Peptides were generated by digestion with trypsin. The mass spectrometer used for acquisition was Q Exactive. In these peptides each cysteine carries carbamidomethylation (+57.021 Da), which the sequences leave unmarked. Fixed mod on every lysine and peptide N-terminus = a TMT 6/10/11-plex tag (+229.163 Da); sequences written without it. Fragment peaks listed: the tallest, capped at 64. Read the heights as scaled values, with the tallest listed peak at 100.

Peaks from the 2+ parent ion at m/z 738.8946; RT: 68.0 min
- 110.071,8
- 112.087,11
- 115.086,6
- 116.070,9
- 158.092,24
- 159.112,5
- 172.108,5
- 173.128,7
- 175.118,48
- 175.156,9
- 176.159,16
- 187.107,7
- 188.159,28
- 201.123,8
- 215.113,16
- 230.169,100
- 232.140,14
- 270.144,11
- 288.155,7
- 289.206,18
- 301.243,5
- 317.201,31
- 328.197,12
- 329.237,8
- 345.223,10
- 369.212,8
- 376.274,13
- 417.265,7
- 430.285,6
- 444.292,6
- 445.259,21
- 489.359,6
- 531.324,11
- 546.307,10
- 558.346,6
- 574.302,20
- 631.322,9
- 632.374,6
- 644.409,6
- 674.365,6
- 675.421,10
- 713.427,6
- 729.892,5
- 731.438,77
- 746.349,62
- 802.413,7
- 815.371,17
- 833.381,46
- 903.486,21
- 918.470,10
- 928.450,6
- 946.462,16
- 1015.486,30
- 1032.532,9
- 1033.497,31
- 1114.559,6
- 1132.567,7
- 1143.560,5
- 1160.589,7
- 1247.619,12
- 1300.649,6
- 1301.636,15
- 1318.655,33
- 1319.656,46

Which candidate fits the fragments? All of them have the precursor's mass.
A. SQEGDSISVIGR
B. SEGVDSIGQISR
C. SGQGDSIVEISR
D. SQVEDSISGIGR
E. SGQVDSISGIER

Option A.

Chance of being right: 99%
What each peak is: 112.09 = imm. R-NH3 | 158.09 = y1-NH3 | 159.11 = int. SV-CO | 173.13 = int. SI-CO | 175.12 = y1 | 187.11 = int. SV | 201.12 = int. SI | 215.11 = y2-NH3 | 230.17 = cleaved tag | 232.14 = y2 | 270.14 = int. SIS-H2O | 288.16 = int. SIS | 289.21 = a1 | 317.20 = b1 | 328.20 = y3-NH3 | 345.22 = y3 | 417.27 = a2 | 444.29 = y4 | 445.26 = b2 | 531.32 = y5 | 546.31 = a3 | 574.30 = b3 | 631.32 = b4 | 644.41 = y6 | 713.43 = y7-H2O | 729.89 = prec-H2O++ | 731.44 = y7 | 746.35 = b5 | 815.37 = b6-H2O | 833.38 = b6 | 903.49 = y9 | 918.47 = a7 | 928.45 = b7-H2O | 946.46 = b7 | 1015.49 = b8-H2O | 1032.53 = y10 | 1033.50 = b8 | 1114.56 = b9-H2O | 1132.57 = b9 | 1143.56 = y11-NH3 | 1160.59 = y11